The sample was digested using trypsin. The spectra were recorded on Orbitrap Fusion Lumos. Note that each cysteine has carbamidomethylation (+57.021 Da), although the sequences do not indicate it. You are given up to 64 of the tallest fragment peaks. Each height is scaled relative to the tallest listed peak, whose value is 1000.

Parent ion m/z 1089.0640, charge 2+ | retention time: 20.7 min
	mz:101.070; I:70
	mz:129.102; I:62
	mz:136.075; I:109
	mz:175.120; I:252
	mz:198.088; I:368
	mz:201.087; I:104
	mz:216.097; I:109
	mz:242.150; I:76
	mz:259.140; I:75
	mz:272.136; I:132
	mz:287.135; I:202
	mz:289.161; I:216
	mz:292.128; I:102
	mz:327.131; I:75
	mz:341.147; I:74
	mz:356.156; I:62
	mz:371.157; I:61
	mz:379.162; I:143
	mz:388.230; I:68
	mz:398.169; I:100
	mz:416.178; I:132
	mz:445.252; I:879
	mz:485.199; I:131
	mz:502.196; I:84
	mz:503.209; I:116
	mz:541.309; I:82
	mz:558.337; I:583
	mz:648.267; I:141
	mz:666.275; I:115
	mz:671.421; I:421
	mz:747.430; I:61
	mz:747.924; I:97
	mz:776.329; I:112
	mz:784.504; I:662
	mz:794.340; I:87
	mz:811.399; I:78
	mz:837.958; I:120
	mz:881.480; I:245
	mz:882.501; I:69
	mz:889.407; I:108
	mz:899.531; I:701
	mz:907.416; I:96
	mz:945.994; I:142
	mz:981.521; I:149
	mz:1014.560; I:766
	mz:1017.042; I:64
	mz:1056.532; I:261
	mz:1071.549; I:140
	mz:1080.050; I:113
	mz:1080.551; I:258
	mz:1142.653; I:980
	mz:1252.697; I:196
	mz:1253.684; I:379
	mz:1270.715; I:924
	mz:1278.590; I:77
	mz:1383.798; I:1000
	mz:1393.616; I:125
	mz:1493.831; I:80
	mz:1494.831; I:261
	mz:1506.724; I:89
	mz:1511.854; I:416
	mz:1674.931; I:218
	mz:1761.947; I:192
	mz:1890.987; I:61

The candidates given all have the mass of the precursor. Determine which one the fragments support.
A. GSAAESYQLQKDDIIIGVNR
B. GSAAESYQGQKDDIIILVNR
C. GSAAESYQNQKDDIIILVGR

Answer: A
Totals of matched b and y ions: 31 for A, 19 for B and 17 for C.

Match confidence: confident
Fragment ions:
ion	m/z
y12+	1383.798
y10+	1142.653
y11+	1270.715
y4+	445.252
y9+	1014.560
y8+	899.531
y7+	784.504
y5+	558.337
y6+	671.421
y13+	1511.854
y11-NH3+	1253.684
b3-H2O+	198.088
y13-NH3+	1494.831
precursor-NH3++	1080.551
y1+	175.120
y15++	881.480
y14+	1674.931
y2+	289.161
b4+	287.135
y11-H2O+	1252.697
y15+	1761.947
y17++	981.521
internal-SYQ	379.162
y16++	945.994
b7-H2O+	648.267
b5+	416.178
y2-NH3+	272.136
b6-H2O+	485.199
b13+	1393.616
y14++	837.958
b6+	503.209
b7+	666.275
precursor-H2O++	1080.050
b8-H2O+	776.329
imm Y	136.075
b3+	216.097
b9-H2O+	889.407
internal-AE	201.087
internal-YQ	292.128
b5-H2O+	398.169
y13-NH3++	747.924
b9+	907.416
b14+	1506.724
b8+	794.340
y5-NH3+	541.309
y13-H2O+	1493.831
b12+	1278.590
internal-QL	242.150
a4+	259.140
imm Q	101.070
y8-NH3+	882.501
y3+	388.230
y18++	1017.042
y16+	1890.987
y13-H2O++	747.430